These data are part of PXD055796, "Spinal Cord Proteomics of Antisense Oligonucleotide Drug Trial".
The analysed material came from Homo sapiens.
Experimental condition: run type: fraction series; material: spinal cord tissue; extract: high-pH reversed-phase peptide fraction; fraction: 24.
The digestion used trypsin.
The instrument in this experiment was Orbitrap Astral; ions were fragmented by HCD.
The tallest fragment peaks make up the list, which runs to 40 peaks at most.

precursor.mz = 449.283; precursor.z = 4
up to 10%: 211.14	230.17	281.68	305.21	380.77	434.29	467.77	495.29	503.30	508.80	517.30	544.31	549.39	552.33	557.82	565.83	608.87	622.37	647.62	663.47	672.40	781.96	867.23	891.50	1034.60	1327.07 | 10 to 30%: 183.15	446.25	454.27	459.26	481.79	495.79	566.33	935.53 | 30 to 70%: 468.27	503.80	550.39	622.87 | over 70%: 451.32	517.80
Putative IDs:
- (tmtpro)-REFPTVPLVK(tmtpro): 0.99
Modifications: a TMTpro tag on the N-terminus and a TMTpro tag on K10
Share of listed intensity explained: 71%
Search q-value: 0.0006
Protein: UTP--glucose-1-phosphate uridylyltransferase (UGP2, Q16851)
Protein's organism: Homo sapiens
Observed mass: 1793.103 Da
Residues whose order the peaks leave open: R1-T5
Marked peaks:
- PL-CO internal, 183.15
- PL internal, 211.14
- tag ion, 305.21
- y(4)++, 380.77
- y(1)-NH3, 434.29
- y(1), 451.32
- b(5)-H2O++, 459.26
- b(5)++, 468.27
- b(6)-H2O++, 508.80
- b(6)++, 517.80
- y(2), 550.39
- b(7)++, 566.33
- b(8)++, 622.87
- y(3), 663.47
- b(9)++, 672.40
- b(5), 935.53
- b(6), 1034.60